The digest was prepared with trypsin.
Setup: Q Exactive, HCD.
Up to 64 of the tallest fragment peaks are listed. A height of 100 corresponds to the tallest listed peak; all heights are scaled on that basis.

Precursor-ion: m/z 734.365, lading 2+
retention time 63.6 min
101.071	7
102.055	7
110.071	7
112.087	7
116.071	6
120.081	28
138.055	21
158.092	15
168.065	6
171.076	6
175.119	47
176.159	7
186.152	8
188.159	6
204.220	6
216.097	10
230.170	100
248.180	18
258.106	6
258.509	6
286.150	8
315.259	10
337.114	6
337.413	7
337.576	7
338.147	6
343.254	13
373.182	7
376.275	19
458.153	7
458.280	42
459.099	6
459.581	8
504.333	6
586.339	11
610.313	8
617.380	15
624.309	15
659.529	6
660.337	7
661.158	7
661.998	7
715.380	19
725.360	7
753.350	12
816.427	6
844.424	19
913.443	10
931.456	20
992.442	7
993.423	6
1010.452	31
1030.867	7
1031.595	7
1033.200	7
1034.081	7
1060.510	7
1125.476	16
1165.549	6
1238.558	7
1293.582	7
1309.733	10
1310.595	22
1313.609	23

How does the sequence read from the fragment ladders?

Neutral mass 1466.715 Da (precursor m/z 734.365, 2+).

y series | from C-terminus | start H2O + H+ (19.018):
y1 175.119: +156.101 = R
y? 624.309: +449.190 = residues left unassigned
y? 753.350: +129.041 = E
y? 1010.452: +257.102 = a gap that fits A + W, or C(+57.02) + P, or E + Q (order open)
y? 1125.476: +115.024 = D
Gap between the last y ion and the whole peptide (MH+): 342.25 = L/I with the terminal +229.16

b ions: N-terminus first, starting mass one proton (1.007):
b1 343.254: +342.247 = L/I with the terminal +229.16
b2 458.280: +115.026 = D
b3 586.339: +128.059 = Q
b4 715.380: +129.041 = E
b5 844.424: +129.044 = E
b6 931.456: +87.032 = S
b8 1165.549: +234.093 = a gap that fits A + Y, or F + S, or H + P (order open)
Last b ion to MH+ minus water: 284.16 = a gap that fits Q + R (order open)

b 1165.549 plus y 175.119 differs from the neutral mass plus two protons by 128.06 = Q

Together the steps give [TMT6plex]-LDQEES<gap 234.093>QR, with each open stretch written as its mass. L = Leu or Ile.

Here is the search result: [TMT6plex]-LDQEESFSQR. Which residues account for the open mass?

234.093 = FS (calculated 234.100)
Calculated mass 1466.720 Da; observed 1466.715 Da.

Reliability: 0.99
Peak assignments: 101.071 -> imm. Q; 102.055 -> imm. E; 112.087 -> imm. R-NH3; 120.081 -> imm. F; 158.092 -> y1-NH3; 175.119 -> y1; 216.097 -> int. SQ; 230.170 -> whole tag; 258.106 -> int. QE; 286.150 -> y2-NH3; 315.259 -> a1; 343.254 -> b1; 373.182 -> y3-NH3; 458.280 -> b2; 586.339 -> b3; 624.309 -> y5; 715.380 -> b4; 725.360 -> prec-H2O(2+); 753.350 -> y6; 816.427 -> a5; 844.424 -> b5; 913.443 -> b6-H2O; 931.456 -> b6; 992.442 -> y8-H2O; 993.423 -> y8-NH3; 1010.452 -> y8; 1060.510 -> b7-H2O; 1125.476 -> y9; 1165.549 -> b8